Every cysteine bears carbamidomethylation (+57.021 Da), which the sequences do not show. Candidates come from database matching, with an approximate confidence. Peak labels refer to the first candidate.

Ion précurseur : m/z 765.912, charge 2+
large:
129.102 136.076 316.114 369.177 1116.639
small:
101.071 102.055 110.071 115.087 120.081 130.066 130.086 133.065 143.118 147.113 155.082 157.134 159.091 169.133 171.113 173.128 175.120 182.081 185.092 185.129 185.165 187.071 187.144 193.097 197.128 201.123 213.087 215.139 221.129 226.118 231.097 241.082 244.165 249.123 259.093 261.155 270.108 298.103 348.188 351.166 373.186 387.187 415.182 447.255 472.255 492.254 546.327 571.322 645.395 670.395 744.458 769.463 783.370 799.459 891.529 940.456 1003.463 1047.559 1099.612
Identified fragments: 101.071 (Imm-Q), 102.055 (a(1)), 120.081 (Imm-F), 129.102 (y(1)-H2O), 130.086 (y(1)-NH3), 147.113 (y(1)), 169.133 (VP-CO internal), 187.071 (EG internal), 197.128 (VP internal), 226.118 (PQ internal), 231.097 (a(2)), 241.082 (b(2)-H2O), 259.093 (b(2)), 261.155 (y(3)), 298.103 (b(3)-H2O), 316.114 (b(3)), 348.188 (y(4)), 373.186 (PQF internal), 387.187 (a(4)), 415.182 (b(4)), 447.255 (y(5)), 472.255 (VPQF internal), 546.327 (y(6)), 571.322 (PQFVV internal), 645.395 (y(7)), 670.395 (PQFVVV internal), 744.458 (y(8)), 891.529 (y(9)), 1099.612 (y(11)-NH3), 1116.639 (y(11))
Candidate: EEGVPQFVVVVSGGK [confident, 99%]
Elemental formula: C69H111N17O22 | Share of listed intensity explained: 61% | Bonds covered: 11 of 14 | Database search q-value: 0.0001 | Protein's organism: Danio rerio | Residues the ladder does not order: P5-Q6

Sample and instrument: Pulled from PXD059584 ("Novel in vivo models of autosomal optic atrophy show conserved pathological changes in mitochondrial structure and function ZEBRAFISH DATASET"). Biological source: Danio rerio. The sample: material: larval heads. Proteolysis was carried out with trypsin. Instrument used: Q Exactive. The peak lists were processed by MaxQuant, which moves fragments of known charge to their 1+ m/z.